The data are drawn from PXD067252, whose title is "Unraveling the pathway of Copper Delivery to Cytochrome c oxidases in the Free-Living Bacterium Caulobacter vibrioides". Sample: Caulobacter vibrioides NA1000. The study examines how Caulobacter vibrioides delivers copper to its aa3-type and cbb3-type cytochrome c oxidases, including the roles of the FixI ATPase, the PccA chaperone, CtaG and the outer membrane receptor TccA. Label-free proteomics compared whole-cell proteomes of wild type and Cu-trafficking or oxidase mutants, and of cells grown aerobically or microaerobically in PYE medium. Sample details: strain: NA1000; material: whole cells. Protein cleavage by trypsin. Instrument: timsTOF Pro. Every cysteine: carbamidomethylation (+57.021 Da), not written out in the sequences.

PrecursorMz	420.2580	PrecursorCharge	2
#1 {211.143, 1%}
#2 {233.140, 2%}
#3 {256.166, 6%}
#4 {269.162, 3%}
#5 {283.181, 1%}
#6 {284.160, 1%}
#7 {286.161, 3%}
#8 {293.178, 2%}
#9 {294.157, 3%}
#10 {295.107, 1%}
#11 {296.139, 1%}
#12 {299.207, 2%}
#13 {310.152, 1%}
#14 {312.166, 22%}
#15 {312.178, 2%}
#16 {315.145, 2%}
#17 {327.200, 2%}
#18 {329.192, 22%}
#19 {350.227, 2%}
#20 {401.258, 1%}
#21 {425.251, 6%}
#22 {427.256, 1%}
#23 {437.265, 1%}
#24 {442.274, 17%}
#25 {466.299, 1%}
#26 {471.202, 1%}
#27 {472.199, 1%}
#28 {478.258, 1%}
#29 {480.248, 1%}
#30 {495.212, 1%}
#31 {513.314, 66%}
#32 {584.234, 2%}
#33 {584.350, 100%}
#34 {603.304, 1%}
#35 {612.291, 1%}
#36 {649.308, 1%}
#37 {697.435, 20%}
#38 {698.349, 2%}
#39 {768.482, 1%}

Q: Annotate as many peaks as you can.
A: 329.192 y3+ +PGR; 442.274 y4+ +L; 513.314 y5+ +A; 584.350 y6+ +A; 697.435 y7+ +I; 768.482 y8+ +A; 256.166 b3+ +AAI; 327.200 b4+ +A; 312.166 y3-NH3+; 425.251 y4-NH3+; 299.207 a4+; 211.143 int. LP

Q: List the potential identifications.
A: AAIAALPGR
Probability correct: 99%

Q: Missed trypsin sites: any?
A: None were missed.

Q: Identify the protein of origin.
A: Pyrimidine 5'-nucleotidase family protein (CCNA_00284, A0A0H3C5K2), residues 98 to 106.

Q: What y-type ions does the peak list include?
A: y3, y4, y5, y6, y7 and y8.